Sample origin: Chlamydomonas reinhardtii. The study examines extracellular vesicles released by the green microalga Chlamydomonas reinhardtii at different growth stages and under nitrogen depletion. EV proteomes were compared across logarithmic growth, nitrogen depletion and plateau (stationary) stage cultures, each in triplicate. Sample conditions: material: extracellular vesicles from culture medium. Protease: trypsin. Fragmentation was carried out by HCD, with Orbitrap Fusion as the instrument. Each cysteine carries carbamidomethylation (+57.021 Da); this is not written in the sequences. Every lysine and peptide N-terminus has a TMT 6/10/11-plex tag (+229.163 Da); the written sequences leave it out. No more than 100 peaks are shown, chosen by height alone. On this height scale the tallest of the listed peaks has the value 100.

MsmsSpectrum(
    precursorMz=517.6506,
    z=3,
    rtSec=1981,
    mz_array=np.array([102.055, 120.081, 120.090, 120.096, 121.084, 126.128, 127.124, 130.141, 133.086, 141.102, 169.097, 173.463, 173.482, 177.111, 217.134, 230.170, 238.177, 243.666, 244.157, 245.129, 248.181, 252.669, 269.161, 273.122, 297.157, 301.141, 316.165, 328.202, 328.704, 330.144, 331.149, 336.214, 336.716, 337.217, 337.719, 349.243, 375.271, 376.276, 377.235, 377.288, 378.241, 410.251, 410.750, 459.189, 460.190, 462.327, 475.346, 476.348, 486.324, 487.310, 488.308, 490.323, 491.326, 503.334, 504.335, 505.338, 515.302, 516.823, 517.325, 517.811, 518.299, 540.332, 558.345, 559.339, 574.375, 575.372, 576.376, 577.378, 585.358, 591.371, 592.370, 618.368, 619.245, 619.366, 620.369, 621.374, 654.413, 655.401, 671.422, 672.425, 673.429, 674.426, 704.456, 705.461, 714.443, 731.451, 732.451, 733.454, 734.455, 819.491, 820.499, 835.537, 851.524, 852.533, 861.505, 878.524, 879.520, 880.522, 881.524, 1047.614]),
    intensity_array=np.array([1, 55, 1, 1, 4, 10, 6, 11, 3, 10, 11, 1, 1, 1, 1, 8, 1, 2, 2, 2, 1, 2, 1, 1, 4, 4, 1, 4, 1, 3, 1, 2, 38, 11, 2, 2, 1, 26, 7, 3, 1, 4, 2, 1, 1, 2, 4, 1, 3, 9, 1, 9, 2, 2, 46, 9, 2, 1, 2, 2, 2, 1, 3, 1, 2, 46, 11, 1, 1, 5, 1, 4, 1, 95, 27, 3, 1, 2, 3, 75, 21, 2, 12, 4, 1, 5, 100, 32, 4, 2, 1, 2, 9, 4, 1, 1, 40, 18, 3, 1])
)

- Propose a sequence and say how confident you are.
  FIEIFPAQK (confidence 99%)

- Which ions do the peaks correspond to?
  - immonium E, 102.055
- immonium F, 120.081
- immonium F isotope, 121.084
- tag reporter, 126.128
- tag reporter, 127.124
- tag reporter, 130.141
- PA-CO internal, 141.102
- PA internal, 169.097
- FP-CO internal, 217.134
- cleaved tag, 230.170
- y2-NH3++, 244.157
- FP internal, 245.129
- y2++, 252.669
- PAQ internal, 297.157
- FPA internal, 316.165
- y4-NH3++, 328.202
- y4-NH3++ isotope, 328.704
- y4++, 336.716
- y4++ isotope, 337.217
- y4++ 2nd isotope, 337.719
- a1, 349.243
- y1, 376.276
- b1, 377.235
- b1 isotope, 378.241
- y5++, 410.251
- y5++ isotope, 410.750
- a2, 462.327
- y2-H2O, 486.324
- y2-NH3, 487.310
- b2, 490.323
- b2 isotope, 491.326
- y2, 504.335
- y2 isotope, 505.338
- y3-NH3, 558.345
- y3, 575.372
- y3 isotope, 576.376
- y3 2nd isotope, 577.378
- a3, 591.371
- a3 isotope, 592.370
- b3, 619.366
- b3 isotope, 620.369
- b3 2nd isotope, 621.374
- y4-H2O, 654.413
- y4-NH3, 655.401
- y4, 672.425
- y4 isotope, 673.429
- y4 2nd isotope, 674.426
- a4, 704.456
- a4 isotope, 705.461
- b4-H2O, 714.443
- b4, 732.451
- b4 isotope, 733.454
- b4 2nd isotope, 734.455
- y5, 819.491
- y5 isotope, 820.499
- a5, 851.524
- a5 isotope, 852.533
- b5-H2O, 861.505
- b5, 879.520
- b5 isotope, 880.522
- b5 2nd isotope, 881.524
- b7, 1047.614